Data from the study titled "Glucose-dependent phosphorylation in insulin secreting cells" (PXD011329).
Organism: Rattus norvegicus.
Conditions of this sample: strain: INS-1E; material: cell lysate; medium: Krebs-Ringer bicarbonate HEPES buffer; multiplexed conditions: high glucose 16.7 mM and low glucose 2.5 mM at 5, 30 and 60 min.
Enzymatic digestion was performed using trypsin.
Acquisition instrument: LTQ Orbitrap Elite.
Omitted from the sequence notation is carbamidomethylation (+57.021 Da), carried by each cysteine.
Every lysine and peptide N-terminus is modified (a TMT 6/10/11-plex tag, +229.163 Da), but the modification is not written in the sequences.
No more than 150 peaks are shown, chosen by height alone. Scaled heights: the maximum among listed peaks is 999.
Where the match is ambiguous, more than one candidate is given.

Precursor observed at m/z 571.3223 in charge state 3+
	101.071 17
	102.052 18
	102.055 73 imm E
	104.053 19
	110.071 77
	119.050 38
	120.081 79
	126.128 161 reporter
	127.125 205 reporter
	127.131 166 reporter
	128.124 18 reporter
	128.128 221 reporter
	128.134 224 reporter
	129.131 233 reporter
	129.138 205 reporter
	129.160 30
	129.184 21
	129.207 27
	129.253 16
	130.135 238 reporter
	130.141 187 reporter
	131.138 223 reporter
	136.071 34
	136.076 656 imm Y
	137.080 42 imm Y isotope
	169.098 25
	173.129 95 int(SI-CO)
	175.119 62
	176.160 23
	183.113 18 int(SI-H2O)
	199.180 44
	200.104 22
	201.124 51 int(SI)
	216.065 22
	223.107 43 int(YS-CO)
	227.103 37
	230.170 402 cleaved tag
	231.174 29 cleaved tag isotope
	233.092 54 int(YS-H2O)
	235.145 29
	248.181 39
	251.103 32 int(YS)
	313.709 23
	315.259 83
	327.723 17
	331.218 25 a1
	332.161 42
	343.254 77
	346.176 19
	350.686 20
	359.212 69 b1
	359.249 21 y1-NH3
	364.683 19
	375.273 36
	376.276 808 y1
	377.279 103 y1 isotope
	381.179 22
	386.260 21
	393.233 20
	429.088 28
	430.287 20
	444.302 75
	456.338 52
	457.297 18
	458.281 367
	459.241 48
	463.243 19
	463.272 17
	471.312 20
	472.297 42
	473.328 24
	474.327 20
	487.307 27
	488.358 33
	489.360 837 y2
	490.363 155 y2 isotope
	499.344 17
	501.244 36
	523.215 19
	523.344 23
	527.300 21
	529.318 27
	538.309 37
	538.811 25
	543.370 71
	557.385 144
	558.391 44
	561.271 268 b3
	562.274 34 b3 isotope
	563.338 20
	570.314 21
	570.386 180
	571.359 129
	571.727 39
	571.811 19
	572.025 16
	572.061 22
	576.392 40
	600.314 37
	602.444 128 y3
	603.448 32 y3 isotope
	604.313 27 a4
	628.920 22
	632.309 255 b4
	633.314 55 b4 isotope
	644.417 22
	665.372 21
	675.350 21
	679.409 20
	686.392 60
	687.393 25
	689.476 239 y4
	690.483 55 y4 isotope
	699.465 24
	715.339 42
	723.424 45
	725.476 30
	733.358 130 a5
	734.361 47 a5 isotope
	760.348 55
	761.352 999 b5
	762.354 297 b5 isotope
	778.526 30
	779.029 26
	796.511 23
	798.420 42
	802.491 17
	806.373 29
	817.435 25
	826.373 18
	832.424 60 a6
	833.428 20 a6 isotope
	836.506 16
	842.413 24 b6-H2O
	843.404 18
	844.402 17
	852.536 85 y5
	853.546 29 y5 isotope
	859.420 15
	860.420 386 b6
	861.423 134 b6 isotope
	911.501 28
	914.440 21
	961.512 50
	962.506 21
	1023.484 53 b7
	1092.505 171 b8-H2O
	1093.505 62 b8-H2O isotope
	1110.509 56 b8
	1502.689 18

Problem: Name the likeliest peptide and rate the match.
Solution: ESDAEVYSIIK
ID confidence: 0.99

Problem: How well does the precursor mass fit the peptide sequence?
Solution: Computed m/z 571.3221, giving +0.3 ppm error.

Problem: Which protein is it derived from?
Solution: Serine hydroxymethyltransferase (Shmt1, Q6TXG7), residues 225 to 235; the same sequence is also encoded elsewhere (other genes: 1).